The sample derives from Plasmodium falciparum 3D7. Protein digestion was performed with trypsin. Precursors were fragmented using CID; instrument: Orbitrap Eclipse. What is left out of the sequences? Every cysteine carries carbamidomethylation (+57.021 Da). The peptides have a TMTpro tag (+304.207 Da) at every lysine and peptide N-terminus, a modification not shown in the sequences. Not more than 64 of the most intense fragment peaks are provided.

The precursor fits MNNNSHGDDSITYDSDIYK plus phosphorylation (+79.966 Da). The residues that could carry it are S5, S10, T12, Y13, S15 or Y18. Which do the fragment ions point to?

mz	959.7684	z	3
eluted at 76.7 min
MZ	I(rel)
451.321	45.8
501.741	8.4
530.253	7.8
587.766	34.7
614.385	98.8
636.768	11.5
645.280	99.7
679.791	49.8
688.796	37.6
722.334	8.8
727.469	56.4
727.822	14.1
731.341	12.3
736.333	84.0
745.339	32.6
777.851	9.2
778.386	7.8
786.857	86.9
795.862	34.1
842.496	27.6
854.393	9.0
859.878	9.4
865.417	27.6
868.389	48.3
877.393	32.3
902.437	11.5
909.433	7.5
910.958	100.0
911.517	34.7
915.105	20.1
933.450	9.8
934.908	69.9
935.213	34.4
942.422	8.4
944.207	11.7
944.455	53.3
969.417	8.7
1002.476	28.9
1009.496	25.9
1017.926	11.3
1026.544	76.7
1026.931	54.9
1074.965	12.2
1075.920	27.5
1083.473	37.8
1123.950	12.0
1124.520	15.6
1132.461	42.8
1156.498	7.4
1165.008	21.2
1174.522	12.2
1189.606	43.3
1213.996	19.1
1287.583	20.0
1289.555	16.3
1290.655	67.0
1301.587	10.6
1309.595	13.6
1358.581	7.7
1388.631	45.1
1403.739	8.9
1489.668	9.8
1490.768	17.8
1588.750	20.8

The answer is S15, corresponding to MNNNSHGDDSITYDS(+79.97)DIYK. Ion evidence (b13++ at 877.393, b14++ at 934.908 and y5 at 1009.496) fits S15, not Y13. Modification at S15 explains b12++ at 795.862, b13++ at 877.393 and b14++ at 934.908; modification at T12 does not. Judged by y2 at 614.385, y3 at 727.469 and b17++ at 1132.461, the fit is to S15 and not to Y18.

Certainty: high, 99%
Fragment ions: 645.280 b9++; 614.385 y2; 786.857 b12-H2O++; 736.333 b11-H2O++; 1026.544 y6-H3PO4; 934.908 b14++; 1290.655 y8-H3PO4; 727.469 y3; 1026.931 b16-H3PO4++; 679.791 b10-H2O++; 868.389 b13-H2O++; 451.321 y1; 1388.631 y8; 1189.606 y7-H3PO4; 1132.461 b17++; 1083.473 b17-H3PO4++; 688.796 b10++; 587.766 b8++; 911.517 y5-H3PO4; 795.862 b12++; 745.339 b11++; 877.393 b13++; 1002.476 b6; 865.417 b5; 842.496 y4; 1075.920 b16++; 1009.496 y5; 1165.008 b18-H3PO4++; 1588.750 y10; 1287.583 y7; 1213.996 b18++; 1490.768 y10-H3PO4; 1289.555 b9; 1124.520 y6; 1174.522 b8; 1123.950 b17-NH3++; 636.768 b9-NH3++; 1489.668 b11; 1403.739 y9-H3PO4; 969.417 b15-H3PO4++; 501.741 b6++; 778.386 b4; 530.253 b7++; 1358.581 b10-H2O